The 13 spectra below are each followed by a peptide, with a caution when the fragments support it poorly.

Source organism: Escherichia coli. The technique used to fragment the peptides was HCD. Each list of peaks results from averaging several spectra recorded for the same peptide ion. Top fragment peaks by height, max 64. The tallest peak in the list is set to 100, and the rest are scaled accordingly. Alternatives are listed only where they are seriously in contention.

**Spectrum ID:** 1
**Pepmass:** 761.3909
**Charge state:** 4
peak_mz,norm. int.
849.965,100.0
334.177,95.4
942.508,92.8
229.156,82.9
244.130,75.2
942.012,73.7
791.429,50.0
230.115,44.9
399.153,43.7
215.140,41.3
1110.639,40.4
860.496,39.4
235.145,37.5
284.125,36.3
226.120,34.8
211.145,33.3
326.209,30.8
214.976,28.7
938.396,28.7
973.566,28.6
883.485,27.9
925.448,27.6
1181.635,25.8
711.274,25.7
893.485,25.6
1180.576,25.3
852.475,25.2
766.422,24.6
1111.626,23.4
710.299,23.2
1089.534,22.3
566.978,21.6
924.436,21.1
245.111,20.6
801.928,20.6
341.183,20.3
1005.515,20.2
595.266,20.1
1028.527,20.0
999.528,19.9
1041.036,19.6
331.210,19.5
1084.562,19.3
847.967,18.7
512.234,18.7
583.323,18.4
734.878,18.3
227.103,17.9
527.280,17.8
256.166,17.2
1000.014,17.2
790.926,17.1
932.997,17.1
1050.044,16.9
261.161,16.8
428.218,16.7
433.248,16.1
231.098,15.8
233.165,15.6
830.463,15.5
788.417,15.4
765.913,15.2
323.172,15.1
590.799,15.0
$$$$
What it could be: {"AVYVPADDLTDPSPATTFAHLDATVVLSR": 0.90}
Modified residues: none
Marked peaks: 860.496 y8; 973.566 y9; 1110.639 y10; 765.913 y14++; 849.965 y16++; 566.978 y16+++; 893.485 y17++; 942.012 y18++; 999.528 y19++; 1050.044 y20++; 334.177 b3; 433.248 b4; 932.997 y18-H2O++; 1041.036 y20-H2O++; 583.323 b6-H2O; 284.125 internal-PAD; 399.153 internal-PADD; 512.234 internal-PADDL; 766.422 y14++ M+1; 942.508 y18++ M+1; 1000.014 y19++ M+1; 1111.626 y10 M+1

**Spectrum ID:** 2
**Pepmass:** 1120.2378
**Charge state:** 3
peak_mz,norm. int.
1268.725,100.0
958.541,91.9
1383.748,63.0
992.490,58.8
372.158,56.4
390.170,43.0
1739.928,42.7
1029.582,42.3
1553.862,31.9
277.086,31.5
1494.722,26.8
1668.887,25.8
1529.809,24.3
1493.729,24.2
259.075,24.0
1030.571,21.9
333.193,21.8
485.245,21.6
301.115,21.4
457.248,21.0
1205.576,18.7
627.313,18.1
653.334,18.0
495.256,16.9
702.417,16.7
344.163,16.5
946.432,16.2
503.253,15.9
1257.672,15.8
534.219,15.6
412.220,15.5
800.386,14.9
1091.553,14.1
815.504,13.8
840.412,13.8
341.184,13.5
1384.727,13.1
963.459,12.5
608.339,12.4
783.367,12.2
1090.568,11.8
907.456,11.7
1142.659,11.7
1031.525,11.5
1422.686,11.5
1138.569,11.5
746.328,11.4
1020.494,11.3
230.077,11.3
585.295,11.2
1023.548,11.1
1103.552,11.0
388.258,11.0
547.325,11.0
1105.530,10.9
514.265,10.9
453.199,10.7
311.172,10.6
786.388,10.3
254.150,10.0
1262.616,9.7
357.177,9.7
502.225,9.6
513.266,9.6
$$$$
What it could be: {"ASQNTLNAYGPM[Oxidation]LPELLGGSADLAPSNLTIWK": 0.90}
Modified residues: oxidation on M12
Marked peaks: 333.193 y2; 547.325 y4; 958.541 y8; 1029.582 y9; 1142.659 y10; 1257.672 y11; 1529.809 y15; 502.225 b5; 800.386 b8; 963.459 b9; 1020.494 b10; 783.367 b8-NH3; 946.432 b9-NH3; 992.490 a10; 344.163 internal-QNT; 412.220 internal-PSNL; 457.248 internal-QNTL; 513.266 internal-PSNLT; 1030.571 y9 M+1

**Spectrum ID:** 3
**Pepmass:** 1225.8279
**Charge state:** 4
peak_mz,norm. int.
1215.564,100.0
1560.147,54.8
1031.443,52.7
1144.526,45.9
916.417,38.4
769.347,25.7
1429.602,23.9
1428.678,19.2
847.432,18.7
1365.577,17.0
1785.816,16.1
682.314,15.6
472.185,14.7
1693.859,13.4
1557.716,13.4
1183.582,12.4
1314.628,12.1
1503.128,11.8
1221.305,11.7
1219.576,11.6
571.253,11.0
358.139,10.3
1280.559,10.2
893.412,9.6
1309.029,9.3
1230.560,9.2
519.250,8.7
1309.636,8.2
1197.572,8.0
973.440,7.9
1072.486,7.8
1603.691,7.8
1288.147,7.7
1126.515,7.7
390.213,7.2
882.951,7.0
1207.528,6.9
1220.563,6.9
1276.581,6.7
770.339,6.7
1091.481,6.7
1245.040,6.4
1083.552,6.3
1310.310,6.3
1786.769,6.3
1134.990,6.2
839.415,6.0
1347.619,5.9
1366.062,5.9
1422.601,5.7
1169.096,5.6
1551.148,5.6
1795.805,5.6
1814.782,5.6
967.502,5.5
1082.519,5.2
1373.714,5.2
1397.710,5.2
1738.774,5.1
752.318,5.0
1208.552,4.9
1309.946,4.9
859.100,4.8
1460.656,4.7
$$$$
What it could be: {"DKNDNC[Carbamidomethyl]IIVC[Carbamidomethyl]SIENFDAM[Oxidation]GIHTGDSITVAPAQTLTDKEYQIMR": 0.90}
Modified residues: carbamidomethylation on C6, carbamidomethylation on C10 and oxidation on M18
Marked peaks: 839.415 y6; 967.502 y7; 1082.519 y8; 1183.582 y9; 1397.710 y11; 1693.859 y14; 847.432 y14++; 882.951 y15++; 1169.096 y21++; 1288.147 y23++; 859.100 y23+++; 1309.946 y35+++; 973.440 b8; 1072.486 b9; 1221.305 precursor-H2O++++

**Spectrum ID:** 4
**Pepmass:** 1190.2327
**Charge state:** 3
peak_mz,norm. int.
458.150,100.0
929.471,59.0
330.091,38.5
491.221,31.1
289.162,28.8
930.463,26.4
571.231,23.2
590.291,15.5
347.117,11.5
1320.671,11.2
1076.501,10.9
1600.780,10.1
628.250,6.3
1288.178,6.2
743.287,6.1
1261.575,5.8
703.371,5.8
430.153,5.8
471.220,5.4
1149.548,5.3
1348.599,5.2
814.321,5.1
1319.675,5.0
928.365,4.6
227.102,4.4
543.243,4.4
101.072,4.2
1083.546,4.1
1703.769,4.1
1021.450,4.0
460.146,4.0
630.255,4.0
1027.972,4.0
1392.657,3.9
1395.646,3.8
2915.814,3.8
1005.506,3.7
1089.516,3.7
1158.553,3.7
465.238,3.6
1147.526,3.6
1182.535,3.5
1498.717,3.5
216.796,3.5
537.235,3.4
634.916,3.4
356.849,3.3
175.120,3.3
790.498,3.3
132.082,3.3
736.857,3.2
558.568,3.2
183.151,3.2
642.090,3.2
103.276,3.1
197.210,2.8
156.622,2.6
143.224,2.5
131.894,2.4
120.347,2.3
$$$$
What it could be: {"C[Carbamidomethyl]WQLGDAN[Deamidated]PILFIHDVGAGGLSN[Deamidated]AMPELVSDGGR": 0.60}
Marked peaks: 175.120 y1; 289.162 y3; 491.221 y5; 590.291 y6; 703.371 y7; 929.471 y9; 465.238 y9++; 347.117 b2; 458.150 b3-NH3; 571.231 b4-NH3; 628.250 b5-NH3; 743.287 b6-NH3; 814.321 b7-NH3; 928.365 b8-H2O; 227.102 internal-PE; 471.220 internal-MPEL; 101.072 imm(Q); 930.463 y9 M+1

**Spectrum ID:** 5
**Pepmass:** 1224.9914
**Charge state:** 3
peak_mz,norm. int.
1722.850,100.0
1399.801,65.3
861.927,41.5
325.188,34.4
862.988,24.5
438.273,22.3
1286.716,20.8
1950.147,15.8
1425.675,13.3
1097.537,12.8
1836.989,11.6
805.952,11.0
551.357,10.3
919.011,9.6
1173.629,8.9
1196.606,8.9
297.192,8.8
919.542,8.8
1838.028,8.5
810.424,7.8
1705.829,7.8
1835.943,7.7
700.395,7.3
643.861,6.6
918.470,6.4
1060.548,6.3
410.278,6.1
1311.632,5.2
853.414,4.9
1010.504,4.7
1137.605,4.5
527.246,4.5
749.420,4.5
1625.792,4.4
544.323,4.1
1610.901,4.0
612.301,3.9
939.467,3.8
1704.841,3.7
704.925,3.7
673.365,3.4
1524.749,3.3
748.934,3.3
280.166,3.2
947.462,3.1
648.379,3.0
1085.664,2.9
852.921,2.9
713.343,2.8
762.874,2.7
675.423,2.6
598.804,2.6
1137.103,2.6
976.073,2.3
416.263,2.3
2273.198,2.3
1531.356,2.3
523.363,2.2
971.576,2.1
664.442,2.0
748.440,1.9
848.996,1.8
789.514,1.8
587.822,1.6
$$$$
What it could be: {"DISPQAPTHILIIPN[Deamidated]ILIPTVNDVSAEHEQALGR": 0.98}
Modified residues: deamidation on N15
Marked peaks: 416.263 y4; 544.323 y5; 673.365 y6; 939.467 y8; 1010.504 y9; 1097.537 y10; 1196.606 y11; 598.804 y11++; 1311.632 y12; 1425.675 y13; 713.343 y13++; 1524.749 y14; 762.874 y14++; 1625.792 y15; 1722.850 y16; 861.927 y16++; 1835.943 y17; 918.470 y17++; 1137.605 y21++; 1531.356 y28++; 612.301 b6; 947.462 b9; 1060.548 b10; 1173.629 b11; 1286.716 b12; 643.861 b12++; 1399.801 b13; 748.934 b14++; 862.988 b16++; 976.073 b18++; 1704.841 y16-H2O; 1705.829 y16-NH3; 852.921 y16-H2O++; 853.414 y16-NH3++; 1836.989 precursor++; 527.246 internal-PTVND; 675.423 internal-PTHILI

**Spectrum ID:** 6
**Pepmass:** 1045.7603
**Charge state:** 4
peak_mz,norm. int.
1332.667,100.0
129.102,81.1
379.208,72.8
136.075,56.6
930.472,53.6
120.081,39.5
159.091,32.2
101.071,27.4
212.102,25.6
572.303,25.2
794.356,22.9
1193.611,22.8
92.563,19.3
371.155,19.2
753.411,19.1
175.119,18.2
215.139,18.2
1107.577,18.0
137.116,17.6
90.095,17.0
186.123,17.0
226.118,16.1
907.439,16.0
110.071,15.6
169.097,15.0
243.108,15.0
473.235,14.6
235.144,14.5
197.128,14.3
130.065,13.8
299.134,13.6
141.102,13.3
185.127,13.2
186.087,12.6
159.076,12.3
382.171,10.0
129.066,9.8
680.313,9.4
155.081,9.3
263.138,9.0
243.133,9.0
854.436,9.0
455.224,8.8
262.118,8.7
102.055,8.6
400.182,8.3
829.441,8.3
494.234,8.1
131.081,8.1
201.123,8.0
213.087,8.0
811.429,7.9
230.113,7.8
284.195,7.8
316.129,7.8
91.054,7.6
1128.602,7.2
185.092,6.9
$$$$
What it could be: {"ASGKEVKEWLECSAGQFNQIDPNSTKPQSLINWDGFR": 0.90}
Modified residues: none
Marked peaks: 175.119 y1; 379.208 y3; 494.234 y4; 680.313 y5; 794.356 y6; 907.439 y7; 1332.667 y11; 930.472 y16++; 159.076 b2; 473.235 b5; 572.303 b6; 829.441 b8; 1128.602 b10; 455.224 b5-H2O; 811.429 b8-H2O; 131.081 a2; 129.066 internal-AG; 185.092 internal-DP-CO; 186.087 internal-GQ; 186.123 internal-GK; 201.123 internal-SL; 212.102 internal-PN; 213.087 internal-DP; 215.139 internal-LE-CO; 226.118 internal-PQ; 243.108 internal-NQ; 243.133 internal-LE; 262.118 internal-FN; 299.134 internal-PNS; 316.129 internal-EW; 400.182 internal-PNST; 101.071 imm(Q); 102.055 imm(E); 120.081 imm(F); 159.091 imm(W)

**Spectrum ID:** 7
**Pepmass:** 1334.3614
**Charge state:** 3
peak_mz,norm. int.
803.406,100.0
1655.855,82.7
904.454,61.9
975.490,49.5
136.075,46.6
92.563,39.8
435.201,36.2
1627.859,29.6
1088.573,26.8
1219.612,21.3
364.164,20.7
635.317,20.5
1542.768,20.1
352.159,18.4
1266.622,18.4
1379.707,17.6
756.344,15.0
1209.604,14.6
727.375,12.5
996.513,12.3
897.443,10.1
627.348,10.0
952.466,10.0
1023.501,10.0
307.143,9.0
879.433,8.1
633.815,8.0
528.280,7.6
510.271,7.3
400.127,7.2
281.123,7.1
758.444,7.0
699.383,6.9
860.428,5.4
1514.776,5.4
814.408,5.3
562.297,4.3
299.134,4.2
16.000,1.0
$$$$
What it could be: {"C[Pyro-carbamidomethyl]QQVTRPVASVGLYIPGGSAPLFSTVLMLATPASIAGC[Carbamidomethyl]K": 0.90}
Modified residues: cyclised carbamidomethylation on C1 and carbamidomethylation on C38
Marked peaks: 307.143 y2; 364.164 y3; 435.201 y4; 635.317 y6; 803.406 y8; 904.454 y9; 975.490 y10; 1088.573 y11; 1219.612 y12; 400.127 b3; 756.344 b6; 952.466 b8; 1023.501 b9; 1209.604 b11; 1266.622 b12; 633.815 b12++; 1379.707 b13; 1542.768 b14; 1655.855 b15; 1514.776 a14; 1627.859 a15; 299.134 internal-PGGS; 136.075 imm(Y)

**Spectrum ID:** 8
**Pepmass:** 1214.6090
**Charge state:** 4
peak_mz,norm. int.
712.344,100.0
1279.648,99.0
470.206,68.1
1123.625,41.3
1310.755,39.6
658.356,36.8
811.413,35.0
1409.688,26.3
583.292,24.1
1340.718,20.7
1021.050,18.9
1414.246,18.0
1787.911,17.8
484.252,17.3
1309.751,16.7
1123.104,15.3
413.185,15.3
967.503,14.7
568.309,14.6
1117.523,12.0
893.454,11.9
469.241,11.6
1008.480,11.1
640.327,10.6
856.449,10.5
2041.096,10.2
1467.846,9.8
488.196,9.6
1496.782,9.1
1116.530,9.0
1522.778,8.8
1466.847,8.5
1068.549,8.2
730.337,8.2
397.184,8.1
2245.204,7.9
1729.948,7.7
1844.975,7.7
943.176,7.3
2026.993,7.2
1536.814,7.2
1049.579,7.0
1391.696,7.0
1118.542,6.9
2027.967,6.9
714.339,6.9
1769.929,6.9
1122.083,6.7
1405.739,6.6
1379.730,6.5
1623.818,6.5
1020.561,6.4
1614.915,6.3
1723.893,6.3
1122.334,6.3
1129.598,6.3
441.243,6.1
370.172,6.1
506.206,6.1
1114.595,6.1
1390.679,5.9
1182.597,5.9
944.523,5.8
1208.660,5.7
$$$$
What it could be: {"C[Pyro-carbamidomethyl]GIVGLPNVGKSTLFN[Deamidated]ALTKAGIEAAN[Deamidated]FPFC[Carbamidomethyl]TIEPNTGVVPMPDPR": 0.80}
Marked peaks: 484.252 y4; 712.344 y6; 811.413 y7; 967.503 y9; 1068.549 y10; 1182.597 y11; 1279.648 y12; 640.327 y12++; 413.185 b4; 470.206 b5; 583.292 b6; 893.454 b9; 1379.730 b14; 856.449 b26+++; 370.172 y3-NH3; 1390.679 y13-H2O; 1623.818 b16-H2O; 469.241 internal-PNTGV; 506.206 internal-PFC[Carbamidomethyl]T; 568.309 internal-PNTGVV; 1391.696 y13-H2O M+1

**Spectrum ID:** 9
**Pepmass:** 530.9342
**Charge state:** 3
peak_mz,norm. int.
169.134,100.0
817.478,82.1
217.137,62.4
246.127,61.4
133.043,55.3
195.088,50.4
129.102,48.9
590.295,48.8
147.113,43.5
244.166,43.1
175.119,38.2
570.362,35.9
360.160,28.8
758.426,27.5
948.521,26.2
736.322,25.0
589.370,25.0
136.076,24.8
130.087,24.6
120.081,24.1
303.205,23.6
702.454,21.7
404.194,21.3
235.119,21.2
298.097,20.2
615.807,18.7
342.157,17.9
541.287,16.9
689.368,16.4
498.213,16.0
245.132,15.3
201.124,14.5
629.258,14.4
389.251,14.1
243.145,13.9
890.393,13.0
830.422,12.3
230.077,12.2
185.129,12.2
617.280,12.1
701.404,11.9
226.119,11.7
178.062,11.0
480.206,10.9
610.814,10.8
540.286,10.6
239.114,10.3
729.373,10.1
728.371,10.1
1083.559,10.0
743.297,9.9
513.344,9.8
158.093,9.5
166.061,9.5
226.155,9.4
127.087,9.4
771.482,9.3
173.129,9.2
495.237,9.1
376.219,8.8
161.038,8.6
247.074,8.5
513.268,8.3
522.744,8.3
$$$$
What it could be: {"C[Carbamidomethyl]IPHGGGGPGMGPIGVK": 0.99}
Modified residues: carbamidomethylation on C1
Marked peaks: 147.113 y1; 303.205 y3; 513.344 y5; 570.362 y6; 701.404 y7; 758.426 y8; 1083.559 y13; 610.814 y14++; 736.322 b8; 890.393 b10; 129.102 y1-H2O; 130.087 y1-NH3; 133.043 a1; 246.127 a2

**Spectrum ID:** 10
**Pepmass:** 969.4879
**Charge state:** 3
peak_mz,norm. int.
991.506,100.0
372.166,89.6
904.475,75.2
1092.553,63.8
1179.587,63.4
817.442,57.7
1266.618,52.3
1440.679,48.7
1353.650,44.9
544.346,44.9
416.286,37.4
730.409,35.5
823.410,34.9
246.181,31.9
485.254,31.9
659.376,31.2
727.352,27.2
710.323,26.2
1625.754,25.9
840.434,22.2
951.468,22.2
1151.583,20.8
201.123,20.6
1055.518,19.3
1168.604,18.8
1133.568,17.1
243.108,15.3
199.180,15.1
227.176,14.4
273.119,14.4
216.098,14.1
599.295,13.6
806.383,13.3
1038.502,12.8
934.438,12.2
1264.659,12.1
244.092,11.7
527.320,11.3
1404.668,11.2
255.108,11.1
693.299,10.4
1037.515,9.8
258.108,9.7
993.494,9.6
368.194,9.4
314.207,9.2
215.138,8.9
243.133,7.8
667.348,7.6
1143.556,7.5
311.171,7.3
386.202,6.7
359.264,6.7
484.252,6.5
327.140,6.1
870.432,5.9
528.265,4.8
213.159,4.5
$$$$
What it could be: {"ANWLNQLQSLLGQSSSSTSSSADQGLVK": 0.99}
Modified residues: none
Marked peaks: 246.181 y2; 359.264 y3; 416.286 y4; 544.346 y5; 659.376 y6; 730.409 y7; 817.442 y8; 904.475 y9; 991.506 y10; 1092.553 y11; 1179.587 y12; 1266.618 y13; 1353.650 y14; 1440.679 y15; 1625.754 y17; 372.166 b3; 485.254 b4; 599.295 b5; 727.352 b6; 840.434 b7; 1055.518 b9; 1168.604 b10; 527.320 y5-NH3; 710.323 b6-NH3; 823.410 b7-NH3; 951.468 b8-NH3; 1037.515 b9-H2O; 1038.502 b9-NH3; 1151.583 b10-NH3; 1264.659 b11-NH3; 199.180 internal-LL-CO; 201.123 internal-SL; 213.159 internal-LV; 216.098 internal-QS; 227.176 internal-LL; 243.108 internal-NQ; 244.092 internal-DQ; 255.108 internal-GQS-H2O; 273.119 internal-GQS; 314.207 internal-SLL; 386.202 internal-LGQS; 484.252 internal-NQLQ; 528.265 internal-NWLN

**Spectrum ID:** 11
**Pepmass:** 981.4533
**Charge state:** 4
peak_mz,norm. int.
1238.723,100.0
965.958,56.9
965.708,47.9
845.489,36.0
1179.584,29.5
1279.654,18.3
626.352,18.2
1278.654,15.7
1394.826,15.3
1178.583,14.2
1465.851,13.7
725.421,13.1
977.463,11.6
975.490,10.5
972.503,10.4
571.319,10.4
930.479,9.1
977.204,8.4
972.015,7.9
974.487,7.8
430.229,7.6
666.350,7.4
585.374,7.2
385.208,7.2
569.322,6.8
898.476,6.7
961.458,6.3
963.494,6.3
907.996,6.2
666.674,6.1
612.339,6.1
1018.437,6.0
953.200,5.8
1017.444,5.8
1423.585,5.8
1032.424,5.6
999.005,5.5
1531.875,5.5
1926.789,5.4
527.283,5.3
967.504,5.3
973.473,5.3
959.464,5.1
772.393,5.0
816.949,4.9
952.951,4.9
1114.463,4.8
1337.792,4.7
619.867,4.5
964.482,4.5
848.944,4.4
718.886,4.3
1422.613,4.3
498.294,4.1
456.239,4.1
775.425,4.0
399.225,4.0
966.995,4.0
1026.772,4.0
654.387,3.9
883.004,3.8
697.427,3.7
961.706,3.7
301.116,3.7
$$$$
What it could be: {"DAC[Carbamidomethyl]NEALRDWSGSYETAHYM[Oxidation]LGTAAGPHPYPTIVR": 0.90}
Modified residues: carbamidomethylation on C3 and oxidation on M20
Marked peaks: 585.374 y5; 845.489 y7; 718.886 y14++; 775.425 y15++; 848.944 y16++; 930.479 y17++; 999.005 y18++; 666.350 y18+++; 1926.789 b17; 1032.424 b18++; 1422.613 b26++; 1026.772 b28+++; 816.949 y16-CH4SO++; 898.476 y17-CH4SO++; 966.995 y18-CH4SO++; 977.204 precursor-NH3++++; 666.674 y18+++ M+1; 967.504 y18-CH4SO++ M+1; 977.463 precursor-NH3++++ M+1

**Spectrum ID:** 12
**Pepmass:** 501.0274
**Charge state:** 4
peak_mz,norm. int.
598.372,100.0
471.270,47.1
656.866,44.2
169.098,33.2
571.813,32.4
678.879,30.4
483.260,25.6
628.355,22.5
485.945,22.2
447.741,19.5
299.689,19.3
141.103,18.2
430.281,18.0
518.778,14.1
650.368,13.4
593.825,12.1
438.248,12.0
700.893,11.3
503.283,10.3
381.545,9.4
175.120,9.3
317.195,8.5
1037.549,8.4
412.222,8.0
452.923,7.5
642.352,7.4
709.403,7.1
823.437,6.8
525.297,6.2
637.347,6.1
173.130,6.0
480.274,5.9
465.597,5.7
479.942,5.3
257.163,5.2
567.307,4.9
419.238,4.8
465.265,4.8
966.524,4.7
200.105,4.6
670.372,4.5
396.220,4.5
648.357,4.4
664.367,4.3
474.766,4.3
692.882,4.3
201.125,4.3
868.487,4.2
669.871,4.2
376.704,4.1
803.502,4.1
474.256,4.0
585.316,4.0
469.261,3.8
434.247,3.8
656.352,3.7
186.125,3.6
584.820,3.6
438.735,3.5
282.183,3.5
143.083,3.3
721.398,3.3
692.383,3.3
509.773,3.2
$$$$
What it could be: {"APAKESAPAAAAPAAQPALAAR": 0.99}
Modified residues: none
Marked peaks: 175.120 y1; 317.195 y3; 430.281 y4; 598.372 y6; 299.689 y6++; 709.403 y16++; 169.098 b2; 376.704 b8++; 823.437 b9; 412.222 b9++; 447.741 b10++; 483.260 b11++; 518.778 b12++; 567.307 b13++; 474.766 y10-NH3++; 700.893 y16-NH3++; 438.735 b10-H2O++; 474.256 b11-H2O++; 509.773 b12-H2O++; 141.103 a2; 143.083 internal-AA; 200.105 internal-AQ; 282.183 internal-PAL

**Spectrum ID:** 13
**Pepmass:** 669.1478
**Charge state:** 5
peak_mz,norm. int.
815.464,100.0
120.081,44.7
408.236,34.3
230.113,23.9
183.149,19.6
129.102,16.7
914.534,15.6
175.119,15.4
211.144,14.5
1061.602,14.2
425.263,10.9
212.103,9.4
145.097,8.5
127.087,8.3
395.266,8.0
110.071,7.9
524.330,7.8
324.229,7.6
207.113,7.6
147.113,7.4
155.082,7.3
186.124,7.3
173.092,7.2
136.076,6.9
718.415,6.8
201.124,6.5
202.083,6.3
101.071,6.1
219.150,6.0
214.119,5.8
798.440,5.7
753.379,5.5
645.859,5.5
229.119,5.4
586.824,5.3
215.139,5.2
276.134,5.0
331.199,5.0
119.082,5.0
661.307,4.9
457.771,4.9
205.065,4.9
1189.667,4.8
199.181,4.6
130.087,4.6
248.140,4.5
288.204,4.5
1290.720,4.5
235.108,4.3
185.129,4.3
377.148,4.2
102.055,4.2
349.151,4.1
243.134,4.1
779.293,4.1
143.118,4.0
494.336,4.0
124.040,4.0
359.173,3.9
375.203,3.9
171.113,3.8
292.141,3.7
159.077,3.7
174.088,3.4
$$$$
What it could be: {"ATGM[Oxidation]TDADFGKPIIAVVNSFTQFVPGHVHLR": 0.99}
Modified residues: oxidation on M4
Marked peaks: 175.119 y1; 288.204 y2; 425.263 y3; 524.330 y4; 331.199 y5++; 718.415 y6; 815.464 y7; 408.236 y7++; 914.534 y8; 457.771 y8++; 1061.602 y9; 1189.667 y10; 1290.720 y11; 645.859 y11++; 173.092 b2; 230.113 b3; 377.148 b4; 779.293 b8; 661.307 b13++; 798.440 y7-NH3; 586.824 y10-NH3++; 155.082 b2-H2O; 212.103 b3-H2O; 145.097 a2; 349.151 a4; 143.118 internal-AV-CO; 159.077 internal-TG; 171.113 internal-AV; 174.088 internal-NS-CO; 183.149 internal-PI-CO; 185.129 internal-IA; 186.124 internal-GK; 202.083 internal-NS; 205.065 internal-GM[Oxidation]; 207.113 internal-SF-CO; 211.144 internal-PI; 214.119 internal-VN; 235.108 internal-SF; 248.140 internal-QF-CO; 276.134 internal-QF; 292.141 internal-PGH; 324.229 internal-PII; 375.203 internal-QFV; 395.266 internal-PIIA; 494.336 internal-PIIAV; 101.071 imm(Q); 110.071 imm(H); 120.081 imm(F)